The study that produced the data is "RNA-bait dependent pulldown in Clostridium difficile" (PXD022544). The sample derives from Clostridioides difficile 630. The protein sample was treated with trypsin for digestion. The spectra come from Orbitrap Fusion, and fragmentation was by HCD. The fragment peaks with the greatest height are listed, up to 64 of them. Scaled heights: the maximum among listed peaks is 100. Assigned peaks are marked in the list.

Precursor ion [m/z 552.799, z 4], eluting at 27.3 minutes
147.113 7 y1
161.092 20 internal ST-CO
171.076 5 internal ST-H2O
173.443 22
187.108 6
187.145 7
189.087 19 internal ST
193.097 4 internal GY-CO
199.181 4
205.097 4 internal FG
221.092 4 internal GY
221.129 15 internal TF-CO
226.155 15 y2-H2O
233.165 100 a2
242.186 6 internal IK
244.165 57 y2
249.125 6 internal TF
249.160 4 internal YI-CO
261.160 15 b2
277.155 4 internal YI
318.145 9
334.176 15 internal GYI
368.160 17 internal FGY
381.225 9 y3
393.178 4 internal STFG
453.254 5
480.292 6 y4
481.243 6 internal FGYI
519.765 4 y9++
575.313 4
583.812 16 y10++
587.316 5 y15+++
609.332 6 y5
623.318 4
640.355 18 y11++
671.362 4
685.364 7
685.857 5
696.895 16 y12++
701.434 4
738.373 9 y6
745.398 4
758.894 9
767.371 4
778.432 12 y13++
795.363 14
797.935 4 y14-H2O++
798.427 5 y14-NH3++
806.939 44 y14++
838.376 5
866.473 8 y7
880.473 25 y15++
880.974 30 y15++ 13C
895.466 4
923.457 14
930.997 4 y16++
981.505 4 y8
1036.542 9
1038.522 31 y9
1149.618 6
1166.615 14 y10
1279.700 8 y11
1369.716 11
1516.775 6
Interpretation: FISTFGYIIKGDKEEVHPK (confident)
PTMs: none
Elemental formula: C104H158N24O29
Theoretical neutral mass: 2207.1627 Da
Explained intensity: 79%
Bonds covered: 17 of 18
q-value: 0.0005
Protein's organism: Clostridioides difficile